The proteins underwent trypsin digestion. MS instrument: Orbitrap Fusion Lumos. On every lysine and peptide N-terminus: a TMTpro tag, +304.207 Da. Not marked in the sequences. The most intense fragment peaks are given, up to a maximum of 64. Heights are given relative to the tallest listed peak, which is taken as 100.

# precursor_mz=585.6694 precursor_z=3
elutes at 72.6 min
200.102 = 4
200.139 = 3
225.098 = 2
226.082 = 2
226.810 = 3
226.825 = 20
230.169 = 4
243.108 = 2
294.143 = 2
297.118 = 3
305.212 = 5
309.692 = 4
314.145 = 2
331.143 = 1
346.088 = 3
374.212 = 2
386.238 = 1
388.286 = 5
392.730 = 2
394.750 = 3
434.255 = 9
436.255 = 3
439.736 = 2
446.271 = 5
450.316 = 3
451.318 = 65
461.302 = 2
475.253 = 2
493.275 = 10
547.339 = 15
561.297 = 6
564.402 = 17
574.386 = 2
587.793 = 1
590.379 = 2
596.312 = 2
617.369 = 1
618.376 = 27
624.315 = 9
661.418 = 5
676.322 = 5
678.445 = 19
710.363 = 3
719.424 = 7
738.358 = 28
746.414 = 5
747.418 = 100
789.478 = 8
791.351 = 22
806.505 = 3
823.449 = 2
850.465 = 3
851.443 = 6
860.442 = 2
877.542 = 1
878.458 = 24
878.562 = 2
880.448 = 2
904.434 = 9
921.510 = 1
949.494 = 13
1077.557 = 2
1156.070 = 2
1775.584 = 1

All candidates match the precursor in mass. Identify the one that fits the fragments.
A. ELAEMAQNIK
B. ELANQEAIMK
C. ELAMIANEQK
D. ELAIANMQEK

It is A, ELAEMAQNIK. Matched b and y fragment ions: 12 for A, 4 for B, 4 for C and 4 for D.

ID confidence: 99%
Fragment annotation: int(AQ) 200.10, int(QN) 243.11, whole tag 305.21, int(AQN) 314.15, int(MAQ) 331.14, b1+ 434.26, y1+ 451.32, b2+ 547.34, y2+ 564.40, a3+ 590.38, b3+ 618.38, y3-NH3+ 661.42, y3+ 678.45, a4+ 719.42, b4+ 747.42, y4-NH3+ 789.48, y4+ 806.51, a5+ 850.47, b5-H2O+ 860.44, y5+ 877.54, b5+ 878.46, b6+ 949.49, b7+ 1077.56